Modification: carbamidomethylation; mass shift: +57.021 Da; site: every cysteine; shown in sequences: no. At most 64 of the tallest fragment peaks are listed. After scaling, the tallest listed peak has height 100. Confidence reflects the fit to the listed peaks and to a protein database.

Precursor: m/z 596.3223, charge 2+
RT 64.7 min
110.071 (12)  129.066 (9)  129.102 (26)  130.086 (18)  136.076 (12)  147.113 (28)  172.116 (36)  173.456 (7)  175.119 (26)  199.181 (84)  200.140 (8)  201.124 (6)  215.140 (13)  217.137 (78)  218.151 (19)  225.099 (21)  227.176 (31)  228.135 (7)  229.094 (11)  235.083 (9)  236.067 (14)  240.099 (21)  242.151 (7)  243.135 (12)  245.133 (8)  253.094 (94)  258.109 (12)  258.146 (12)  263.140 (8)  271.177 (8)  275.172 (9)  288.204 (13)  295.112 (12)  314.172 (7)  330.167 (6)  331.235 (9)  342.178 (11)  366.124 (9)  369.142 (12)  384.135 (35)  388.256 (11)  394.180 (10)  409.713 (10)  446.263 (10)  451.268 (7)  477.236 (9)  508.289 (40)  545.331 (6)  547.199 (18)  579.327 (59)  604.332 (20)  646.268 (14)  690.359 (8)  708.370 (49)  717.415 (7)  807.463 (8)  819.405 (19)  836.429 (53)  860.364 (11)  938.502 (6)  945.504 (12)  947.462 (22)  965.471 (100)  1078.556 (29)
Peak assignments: 965.471: y8; 199.181: a2; 579.327: y5; 836.429: y7; 708.370: y6; 508.289: y4; 227.176: b2; 1078.556: y9; 175.119: y1; 947.462: y8-H2O; 240.099: internal EQ-H2O; 819.405: y7-NH3; 215.140: internal LE-CO; 288.204: y2; 258.109: internal EQ; 136.076: imm. Y; 243.135: internal LE; 409.713: y7-H2O++; 129.066: internal AG; 271.177: y2-NH3; 690.359: y6-H2O; 451.268: y3
Possible identities:
1) ILEQEAGYLR [0.99]
Monoisotopic mass: 1190.6295 Da
Mass error: +0.4 ppm
Explained intensity: 48%
Bonds covered: 9 of 9
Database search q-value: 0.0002
Observed mass: 1190.630 Da
Residues whose order the peaks leave open: none
Another precursor seems to contribute: DHMYVVDIAK, charge 2, m/z 595.80; its peaks: 147.113: y1; 218.151: y2; 253.094: b2; 331.235: y3; 384.135: b3; 446.263: y4; 545.331: y5; 547.199: b4; 646.268: b5; 807.463: y7; 860.364: b7; 938.502: y8

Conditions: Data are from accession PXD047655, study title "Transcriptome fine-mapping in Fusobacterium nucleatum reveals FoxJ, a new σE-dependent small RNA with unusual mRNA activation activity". Species sampled: Fusobacterium nucleatum subsp. nucleatum ATCC 23726. Conditions of this sample: strain: ATCC 23726; material: cells; genome: NZ_CP028109.1. The proteins underwent trypsin digestion. Tandem mass spectra were obtained on Orbitrap Fusion by means of HCD fragmentation.